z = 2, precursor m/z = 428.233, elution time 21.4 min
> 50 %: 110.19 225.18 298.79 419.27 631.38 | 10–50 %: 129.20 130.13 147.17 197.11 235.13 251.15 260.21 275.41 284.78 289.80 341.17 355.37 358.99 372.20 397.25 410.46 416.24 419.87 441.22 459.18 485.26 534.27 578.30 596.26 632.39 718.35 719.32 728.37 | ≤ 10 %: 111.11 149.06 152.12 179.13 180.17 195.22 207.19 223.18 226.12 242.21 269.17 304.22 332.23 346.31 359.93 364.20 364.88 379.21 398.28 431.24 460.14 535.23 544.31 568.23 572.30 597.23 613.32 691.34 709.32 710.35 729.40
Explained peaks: y1-H2O (129.20), y1 (147.17), a2 (197.11), b2-H2O (207.19), b2 (225.18), y2-H2O (242.21), y2 (260.21), b5^2 (298.79), b3-H2O (304.22), b6^2 (355.37), y3-H2O (379.21), y3 (397.25), y3 isotope (398.28), parent-H2O^2 (419.27), a4 (431.24), b4-H2O (441.22), b4 (459.18), b4 isotope (460.14), y4 (534.27), y4 isotope (535.23), a5 (568.23), b5-H2O (578.30), b5 (596.26), b5 isotope (597.23), y5-H2O (613.32), y5 (631.38), y5 isotope (632.39), b6-H2O (691.34), b6 (709.32), y6 (718.35), y6 isotope (719.32)
ID: HSPHHLK
Reliability: 99%
Mods: none | Formula: C38H58N14O9 | Intensity explained: 59% | Bond coverage: 6 of 6 | Neutral mass: 854.451 Da

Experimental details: Digest: trypsin. Acquired with HCD fragmentation. The fragment scans are low resolution (about ±0.5 m/z).